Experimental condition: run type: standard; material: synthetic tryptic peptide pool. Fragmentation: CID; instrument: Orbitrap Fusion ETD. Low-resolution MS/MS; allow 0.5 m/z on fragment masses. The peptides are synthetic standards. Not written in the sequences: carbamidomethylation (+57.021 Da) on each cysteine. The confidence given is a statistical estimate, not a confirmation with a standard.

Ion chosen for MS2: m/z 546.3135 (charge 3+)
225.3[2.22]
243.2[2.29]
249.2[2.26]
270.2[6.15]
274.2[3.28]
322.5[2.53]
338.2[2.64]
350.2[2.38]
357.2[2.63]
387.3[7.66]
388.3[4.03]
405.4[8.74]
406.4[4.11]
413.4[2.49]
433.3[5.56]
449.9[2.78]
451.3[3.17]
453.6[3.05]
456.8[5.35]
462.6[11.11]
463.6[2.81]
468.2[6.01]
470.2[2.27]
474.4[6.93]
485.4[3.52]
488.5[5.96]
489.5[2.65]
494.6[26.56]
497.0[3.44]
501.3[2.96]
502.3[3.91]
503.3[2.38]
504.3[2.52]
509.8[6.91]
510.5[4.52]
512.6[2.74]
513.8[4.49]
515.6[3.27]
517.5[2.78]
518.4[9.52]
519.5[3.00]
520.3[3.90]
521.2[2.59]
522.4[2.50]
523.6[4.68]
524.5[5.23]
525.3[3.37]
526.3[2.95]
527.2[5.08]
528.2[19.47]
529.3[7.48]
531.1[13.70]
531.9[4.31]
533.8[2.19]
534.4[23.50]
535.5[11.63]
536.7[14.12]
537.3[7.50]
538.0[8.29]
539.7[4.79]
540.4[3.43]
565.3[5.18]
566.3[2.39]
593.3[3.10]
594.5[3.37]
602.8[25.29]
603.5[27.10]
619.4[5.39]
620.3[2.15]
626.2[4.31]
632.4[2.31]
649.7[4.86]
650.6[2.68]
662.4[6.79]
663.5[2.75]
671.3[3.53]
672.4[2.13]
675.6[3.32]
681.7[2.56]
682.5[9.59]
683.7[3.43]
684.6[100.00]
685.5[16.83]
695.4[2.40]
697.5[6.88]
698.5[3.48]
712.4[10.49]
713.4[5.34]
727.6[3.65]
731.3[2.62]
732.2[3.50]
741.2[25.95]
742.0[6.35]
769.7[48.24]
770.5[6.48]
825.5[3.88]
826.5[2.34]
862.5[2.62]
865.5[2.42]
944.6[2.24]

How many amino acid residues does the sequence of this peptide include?
Number of residues: 13.

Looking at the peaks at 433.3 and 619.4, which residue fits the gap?
Observed 186.1, residue mass 186.1, matched to tryptophan (W).

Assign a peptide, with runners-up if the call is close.
VGIYWKDLQFLVR
Probability correct: 0.99

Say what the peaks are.
274.2: y2 | 387.3: y3 | 534.4: y4 | 662.4: y5 | 602.8: y9^2 | 684.6: y10^2 | 741.2: y11^2 | 494.6: y11^3 | 769.7: y12^2 | 270.2: b3 | 433.3: b4 | 619.4: b5 | 862.5: b7 | 682.5: b11^2 | 620.3: b5 isotope | 663.5: y5 isotope

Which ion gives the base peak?
Assignment for m/z 684.6: y10^2, i.e. the last 10 residues (YWKDLQFLVR), charge 2+.

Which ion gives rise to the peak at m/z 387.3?
The ion at m/z 387.3 is y3, corresponding to the last 3 residues (LVR), charge 1+.